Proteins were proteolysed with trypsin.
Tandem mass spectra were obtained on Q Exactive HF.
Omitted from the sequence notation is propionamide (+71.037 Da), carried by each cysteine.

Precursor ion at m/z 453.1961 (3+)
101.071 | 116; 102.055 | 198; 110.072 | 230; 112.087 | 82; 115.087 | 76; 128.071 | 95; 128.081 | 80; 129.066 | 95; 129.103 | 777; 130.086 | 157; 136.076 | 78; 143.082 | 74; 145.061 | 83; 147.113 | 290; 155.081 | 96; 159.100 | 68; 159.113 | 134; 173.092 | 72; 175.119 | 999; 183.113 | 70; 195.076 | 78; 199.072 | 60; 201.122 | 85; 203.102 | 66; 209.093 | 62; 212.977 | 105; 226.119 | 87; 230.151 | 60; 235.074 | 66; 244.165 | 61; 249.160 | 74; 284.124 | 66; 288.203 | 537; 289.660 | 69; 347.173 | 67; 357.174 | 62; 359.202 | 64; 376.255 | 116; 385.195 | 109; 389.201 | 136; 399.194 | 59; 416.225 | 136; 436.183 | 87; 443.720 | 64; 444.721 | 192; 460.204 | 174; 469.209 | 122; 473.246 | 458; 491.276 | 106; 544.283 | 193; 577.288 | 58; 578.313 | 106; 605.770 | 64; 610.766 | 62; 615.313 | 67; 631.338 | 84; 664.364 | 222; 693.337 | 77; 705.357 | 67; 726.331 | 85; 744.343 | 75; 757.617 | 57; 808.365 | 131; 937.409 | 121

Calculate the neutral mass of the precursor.
Subtract 1.00728 from the m/z and multiply the result by 3: 1356.566 Da.

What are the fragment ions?
y1 at 147.113; y3 at 376.255; y4 at 491.276; y5 at 578.313; y5++ at 289.660; y6 at 693.337; y6++ at 347.173; y7 at 808.365; y8 at 937.409; y8++ at 469.209; y11++ at 605.770; b2 at 235.074; y1-H2O at 129.103; y1-NH3 at 130.086; y8-H2O++ at 460.204; b4-CH4SO at 357.174; immonium E at 102.055

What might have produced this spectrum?
M(ox)SSVEDDSDTKK
Confidence in the match: 99%
Other candidates: none close

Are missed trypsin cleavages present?
1 altogether: after K11.

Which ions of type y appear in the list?
y1, y3, y4, y5, y6, y7, y8 and y11.

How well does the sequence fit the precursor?
m/z calculated: 453.1978. Resulting error: -3.7 ppm.